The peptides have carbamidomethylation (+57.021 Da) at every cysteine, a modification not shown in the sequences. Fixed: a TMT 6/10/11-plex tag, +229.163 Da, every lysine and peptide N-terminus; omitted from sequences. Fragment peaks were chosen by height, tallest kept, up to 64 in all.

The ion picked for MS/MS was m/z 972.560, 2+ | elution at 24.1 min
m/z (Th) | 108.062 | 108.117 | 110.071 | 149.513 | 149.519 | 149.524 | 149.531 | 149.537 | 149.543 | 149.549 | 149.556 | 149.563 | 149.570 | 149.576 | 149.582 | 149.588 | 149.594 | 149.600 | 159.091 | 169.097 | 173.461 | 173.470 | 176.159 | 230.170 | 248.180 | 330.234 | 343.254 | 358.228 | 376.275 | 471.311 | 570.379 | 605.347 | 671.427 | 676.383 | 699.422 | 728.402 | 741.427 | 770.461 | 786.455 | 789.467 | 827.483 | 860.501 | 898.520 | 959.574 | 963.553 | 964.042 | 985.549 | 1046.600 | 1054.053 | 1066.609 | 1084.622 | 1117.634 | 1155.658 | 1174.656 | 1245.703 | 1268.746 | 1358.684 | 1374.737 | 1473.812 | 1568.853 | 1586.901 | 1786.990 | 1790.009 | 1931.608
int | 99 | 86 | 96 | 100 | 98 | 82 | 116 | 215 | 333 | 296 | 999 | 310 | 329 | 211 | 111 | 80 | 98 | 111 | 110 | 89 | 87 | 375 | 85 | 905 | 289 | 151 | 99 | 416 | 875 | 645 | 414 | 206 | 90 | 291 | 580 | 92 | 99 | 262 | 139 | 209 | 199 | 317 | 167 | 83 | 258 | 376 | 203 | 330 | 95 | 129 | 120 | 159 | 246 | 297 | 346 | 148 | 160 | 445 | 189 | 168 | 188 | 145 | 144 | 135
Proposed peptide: QLVEAGASVALANDK (confident)
Mods: only the fixed ones
Elemental formula: C79[13C]8H148N20[15N]2O27
Theoretical neutral mass: 1943.1093 Da
Cleavages seen: 13 of 14
Protein: Ankyrin-repeat containing protein (CTHT_0027760, G0S782)
Protein's organism: Chaetomium thermophilum
Observed mass: 1943.105 Da
Order not shown by the fragments: N13-D14
Explained peaks:
230.170	whole tag
330.234	a1
358.228	b1
376.275	y1
471.311	b2
570.379	b3
605.347	y3
671.427	a4
676.383	y4
699.422	b4
728.402	y13-H2O++
770.461	b5
789.467	y5
827.483	b6
860.501	y6
898.520	b7
959.574	y7
963.553	precursor-H2O++
964.042	precursor-NH3++
985.549	b8
1046.600	y8
1066.609	b9-H2O
1084.622	b9
1117.634	y9
1155.658	b10
1174.656	y10
1245.703	y11
1268.746	b11
1374.737	y12
1473.812	y13
1568.853	b14
1586.901	y14

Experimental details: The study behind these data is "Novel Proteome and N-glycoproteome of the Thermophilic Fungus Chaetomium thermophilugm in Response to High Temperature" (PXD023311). This one is from Thermochaetoides thermophila. Experimental condition: strain: CGMCC 3.17990; material: mycelium; medium: CCM medium; time: 3 days growth; temperature: 30, 50 and 55 °C mixed in one TMT set; fraction: 3. Protease for the digest: trypsin. Fragment spectra were generated by HCD and measured on Q Exactive Plus.